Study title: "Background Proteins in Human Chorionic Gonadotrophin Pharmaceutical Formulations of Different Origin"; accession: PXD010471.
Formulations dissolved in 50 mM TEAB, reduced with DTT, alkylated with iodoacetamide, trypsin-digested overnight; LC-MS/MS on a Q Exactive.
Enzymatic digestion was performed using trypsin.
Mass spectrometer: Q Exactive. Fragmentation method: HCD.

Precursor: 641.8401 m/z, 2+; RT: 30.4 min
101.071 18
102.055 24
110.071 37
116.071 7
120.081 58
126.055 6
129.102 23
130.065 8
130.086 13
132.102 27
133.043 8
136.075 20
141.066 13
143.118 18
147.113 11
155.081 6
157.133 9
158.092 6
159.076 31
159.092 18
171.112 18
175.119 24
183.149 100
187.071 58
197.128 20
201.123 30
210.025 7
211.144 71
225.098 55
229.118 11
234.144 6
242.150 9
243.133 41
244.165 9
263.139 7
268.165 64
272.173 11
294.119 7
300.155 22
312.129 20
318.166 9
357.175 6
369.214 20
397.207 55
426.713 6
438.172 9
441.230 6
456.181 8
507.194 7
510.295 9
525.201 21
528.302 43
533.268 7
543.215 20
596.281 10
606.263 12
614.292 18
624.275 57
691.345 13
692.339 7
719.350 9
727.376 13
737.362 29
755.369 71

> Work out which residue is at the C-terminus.
Leucine or isoleucine, symbol L/I.

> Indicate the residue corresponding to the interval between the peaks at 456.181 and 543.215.
Measured gap 87.034 versus residue mass 87.032: a match to serine (S).

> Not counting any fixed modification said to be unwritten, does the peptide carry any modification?
Nope.

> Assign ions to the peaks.
755.369 b8 | 268.165 internal PLG | 624.275 b7-H2O | 397.207 internal PLGE | 225.098 b2 | 528.302 y5 | 243.133 y2-H2O | 110.071 imm H | 737.362 b8-H2O | 132.102 y1 | 102.055 imm E | 300.155 y3-H2O | 525.201 b6-H2O | 312.129 b3 | 543.215 b6 | 727.376 a8 | 438.172 b5-H2O | 318.166 y3 | 510.295 y5-H2O | 456.181 b5 | 294.119 b3-H2O | 426.713 b9²⁺

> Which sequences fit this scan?
SHSSGSVLPLGEL, 99%

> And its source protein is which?
Macrophage colony-stimulating factor 1 (CSF1, P09603), residues 428 to 440.

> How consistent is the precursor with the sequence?
Calculation gives m/z 641.8355, hence an error of +7.1 ppm.

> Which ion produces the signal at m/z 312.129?
That peak, m/z 312.129, is b3: the first 3 residues (SHS), charge 1+.

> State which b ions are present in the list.
b2, b3, b5, b6, b8 and b9.